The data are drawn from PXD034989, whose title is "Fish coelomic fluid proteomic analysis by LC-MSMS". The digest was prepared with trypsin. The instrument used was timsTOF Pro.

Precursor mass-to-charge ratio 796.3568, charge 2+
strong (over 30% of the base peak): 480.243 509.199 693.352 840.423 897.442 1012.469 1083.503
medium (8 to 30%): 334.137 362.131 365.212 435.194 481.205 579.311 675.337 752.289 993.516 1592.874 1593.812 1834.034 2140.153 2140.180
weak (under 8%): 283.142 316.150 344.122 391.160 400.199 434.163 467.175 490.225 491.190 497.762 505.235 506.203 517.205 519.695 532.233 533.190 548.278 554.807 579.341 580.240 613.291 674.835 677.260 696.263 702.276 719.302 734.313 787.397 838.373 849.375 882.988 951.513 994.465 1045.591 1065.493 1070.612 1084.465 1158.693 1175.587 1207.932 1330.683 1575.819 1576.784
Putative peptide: [-17.0265]-QSYFADGFNVDFAK
Confidence in the match: almost certain, 99%
Mods: cyclisation to pyroglutamate on the N-terminus
Formula: C75H98N16O23
Calculated monoisotopic mass: 1590.6991 Da
Explained intensity: 69%
Cleavages seen: 9 of 13
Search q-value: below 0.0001
Annotated peaks:
y9+ 1012.469
y10+ 1083.503
y8+ 897.442
b4+ 509.199
y4+ 480.243
y6+ 693.352
y7+ 840.423
a4+ 481.205
y5+ 579.311
b3+ 362.131
y3+ 365.212
a3+ 334.137
b7+ 752.289
y6-H2O+ 675.337
y10-H2O+ 1065.493
b5+ 580.240
y9-H2O+ 994.465
b6-H2O+ 677.260
b3-H2O+ 344.122
b4-H2O+ 491.190
int DGFN 434.163
int FADG 391.160